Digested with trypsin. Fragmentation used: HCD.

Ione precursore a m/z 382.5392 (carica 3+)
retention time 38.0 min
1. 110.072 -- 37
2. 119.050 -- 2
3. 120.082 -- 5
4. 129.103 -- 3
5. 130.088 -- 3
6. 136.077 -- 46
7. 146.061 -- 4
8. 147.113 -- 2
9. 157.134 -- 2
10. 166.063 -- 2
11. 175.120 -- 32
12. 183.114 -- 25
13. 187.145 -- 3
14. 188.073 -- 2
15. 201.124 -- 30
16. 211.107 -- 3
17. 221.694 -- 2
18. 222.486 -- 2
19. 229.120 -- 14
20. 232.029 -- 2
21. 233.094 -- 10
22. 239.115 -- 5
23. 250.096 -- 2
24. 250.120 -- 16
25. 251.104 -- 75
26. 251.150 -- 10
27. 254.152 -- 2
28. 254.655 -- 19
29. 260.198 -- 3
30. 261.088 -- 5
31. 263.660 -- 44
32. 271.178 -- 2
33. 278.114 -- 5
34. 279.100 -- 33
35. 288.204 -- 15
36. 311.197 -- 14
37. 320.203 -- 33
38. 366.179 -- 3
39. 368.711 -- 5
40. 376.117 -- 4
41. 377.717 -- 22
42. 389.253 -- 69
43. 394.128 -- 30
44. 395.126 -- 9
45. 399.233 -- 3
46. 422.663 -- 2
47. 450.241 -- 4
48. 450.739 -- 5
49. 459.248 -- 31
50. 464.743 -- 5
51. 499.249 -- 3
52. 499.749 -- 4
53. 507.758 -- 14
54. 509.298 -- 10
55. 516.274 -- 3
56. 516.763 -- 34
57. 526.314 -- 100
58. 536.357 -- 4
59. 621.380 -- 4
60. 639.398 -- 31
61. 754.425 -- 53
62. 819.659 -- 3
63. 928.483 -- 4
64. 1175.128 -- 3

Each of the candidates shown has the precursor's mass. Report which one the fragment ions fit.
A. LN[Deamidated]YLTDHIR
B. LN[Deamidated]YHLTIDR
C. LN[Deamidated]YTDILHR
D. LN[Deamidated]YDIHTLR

The answer is LN[Deamidated]YDIHTLR, option D. Matched fragment ions of the b and y series: 7 for A, 6 for B, 6 for C and 12 for D.

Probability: 99%
Ions assigned:
  526.314 y(4)
  251.104 int N[Deamidated]Y-28
  389.253 y(3)
  754.425 y(6)
  136.077 immonium Y
  263.660 y(4)(2+)
  110.072 immonium H
  516.763 y(8)(2+)
  320.203 y(5)(2+)
  279.100 int N[Deamidated]Y
  175.120 y(1)
  459.248 y(7)(2+)
  639.398 y(5)
  394.128 int N[Deamidated]YD
  201.124 a(2)
  377.717 y(6)(2+)
  254.655 y(4)-18(2+)
  288.204 y(2)
  229.120 b(2)
  507.758 y(8)-18(2+)
  311.197 y(5)-18(2+)
  251.150 int IH
  368.711 y(6)-18(2+)
  450.739 y(7)-17(2+)
  239.115 int HT
  450.241 y(7)-18(2+)
  366.179 int DIH
  211.107 b(2)-18
  271.178 y(2)-17